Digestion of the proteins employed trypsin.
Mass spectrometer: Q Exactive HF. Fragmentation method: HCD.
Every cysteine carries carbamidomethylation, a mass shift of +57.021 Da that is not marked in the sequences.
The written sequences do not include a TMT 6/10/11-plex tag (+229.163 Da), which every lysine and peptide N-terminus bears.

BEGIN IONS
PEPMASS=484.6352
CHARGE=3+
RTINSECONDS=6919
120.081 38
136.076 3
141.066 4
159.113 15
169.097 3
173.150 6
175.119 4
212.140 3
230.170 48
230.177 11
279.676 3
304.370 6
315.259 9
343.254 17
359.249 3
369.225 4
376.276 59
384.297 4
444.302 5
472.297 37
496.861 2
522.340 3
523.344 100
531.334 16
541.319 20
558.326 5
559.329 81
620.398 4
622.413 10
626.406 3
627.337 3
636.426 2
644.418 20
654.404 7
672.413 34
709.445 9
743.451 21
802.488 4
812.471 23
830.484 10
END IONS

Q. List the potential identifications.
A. {"LESIASVFK": 0.99}

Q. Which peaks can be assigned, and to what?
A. 120.081 = imm F; 230.170 = tag ion; 315.259 = a1; 343.254 = b1; 359.249 = y1-NH3; 376.276 = y1; 444.302 = a2; 472.297 = b2; 523.344 = y2; 531.334 = a3; 541.319 = b3-H2O; 559.329 = b3; 622.413 = y3; 644.418 = a4; 654.404 = b4-H2O; 672.413 = b4; 709.445 = y4; 743.451 = b5; 802.488 = a6; 812.471 = b6-H2O; 830.484 = b6

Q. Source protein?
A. G patch domain-containing protein 8 (GPATCH8, Q9UKJ3), residues 312 to 320.